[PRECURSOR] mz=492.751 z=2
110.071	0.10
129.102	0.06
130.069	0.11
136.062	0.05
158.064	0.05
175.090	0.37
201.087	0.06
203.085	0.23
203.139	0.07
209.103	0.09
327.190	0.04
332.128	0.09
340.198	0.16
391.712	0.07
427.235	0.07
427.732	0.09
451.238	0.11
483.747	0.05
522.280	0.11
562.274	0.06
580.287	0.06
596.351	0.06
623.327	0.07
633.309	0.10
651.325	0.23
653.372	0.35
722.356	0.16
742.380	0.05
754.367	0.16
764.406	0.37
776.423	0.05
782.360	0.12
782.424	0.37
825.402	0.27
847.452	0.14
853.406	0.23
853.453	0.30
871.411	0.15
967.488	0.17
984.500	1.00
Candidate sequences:
#1 MAEGKQHAL - 99%
Modifications: none
Chemical formula: C41H69N13O13S
Monoisotopic mass: 983.4859 Da
Backbone bonds with an ion: 7 of 8
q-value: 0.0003
From protein: Malignant T-cell-amplified sequence 1 (MCTS1, Q9ULC4)
Organism: Homo sapiens
Residues whose order the peaks leave open: K5-Q6
Peaks accounted for: 203.139 -> y(2) | 340.198 -> y(3) | 596.351 -> y(5) | 653.372 -> y(6) | 327.190 -> y(6)^2 | 782.424 -> y(7) | 391.712 -> y(7)^2 | 853.453 -> y(8) | 427.235 -> y(8)^2 | 203.085 -> b(2) | 332.128 -> b(3) | 782.360 -> b(7) | 853.406 -> b(8) | 764.406 -> y(7)-H2O | 175.090 -> a(2) | 754.367 -> a(7) | 825.402 -> a(8) | 483.747 -> precursor-H2O^2 | 984.500 -> precursor | 201.087 -> int AE | 209.103 -> int HA | 110.071 -> immonium H

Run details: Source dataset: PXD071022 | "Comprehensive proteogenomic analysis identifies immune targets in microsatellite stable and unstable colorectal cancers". Sample: Homo sapiens. Experimental condition: material: primary tumor tissue (rectum); clinical group: rectum adenocarcinoma; extract: HLA class I peptides (W6/32 immunoprecipitation). No protease was added before measurement. Instrument used: Orbitrap Ascend.